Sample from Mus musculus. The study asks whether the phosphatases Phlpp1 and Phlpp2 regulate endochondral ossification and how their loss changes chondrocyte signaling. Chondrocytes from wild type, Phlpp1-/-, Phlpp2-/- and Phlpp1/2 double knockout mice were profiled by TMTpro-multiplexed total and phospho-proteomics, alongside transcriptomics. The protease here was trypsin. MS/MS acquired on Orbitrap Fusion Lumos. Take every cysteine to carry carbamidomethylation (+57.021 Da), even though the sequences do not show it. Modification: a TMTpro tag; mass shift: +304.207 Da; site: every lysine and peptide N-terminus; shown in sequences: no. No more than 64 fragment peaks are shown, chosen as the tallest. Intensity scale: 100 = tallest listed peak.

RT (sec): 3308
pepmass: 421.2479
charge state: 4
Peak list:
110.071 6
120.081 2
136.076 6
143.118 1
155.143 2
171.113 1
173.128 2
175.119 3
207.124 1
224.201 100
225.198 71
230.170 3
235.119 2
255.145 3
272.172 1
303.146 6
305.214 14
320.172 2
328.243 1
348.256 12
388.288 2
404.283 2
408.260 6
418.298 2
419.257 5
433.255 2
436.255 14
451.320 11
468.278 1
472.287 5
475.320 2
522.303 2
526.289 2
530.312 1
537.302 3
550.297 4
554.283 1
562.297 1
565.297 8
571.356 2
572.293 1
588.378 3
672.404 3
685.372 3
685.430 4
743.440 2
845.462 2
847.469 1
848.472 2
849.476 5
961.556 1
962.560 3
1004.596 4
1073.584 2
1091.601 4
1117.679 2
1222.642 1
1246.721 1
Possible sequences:
#1 MEIYRPHK, 0.99
Modified residues: only the fixed ones | Formula: C64[13C]14H126N16[15N]4O18S | Monoisotopic mass: 1680.9631 Da | Mass error: -0.3 ppm | Bond coverage: 6 of 7 | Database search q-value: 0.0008 | Neutral mass: 1680.962 Da
Interpreted peaks:
y1 +K	451.320
y2 +H	588.378
y3 +P	685.430
y5 +YR	1004.596
y6 +I	1117.679
y7 +E	1246.721
b1 +M	436.255
b2 +E	565.297
y2-17	571.356
a1	408.260
a2	537.302
imm. H	110.071
imm. Y	136.076
intact tag	305.214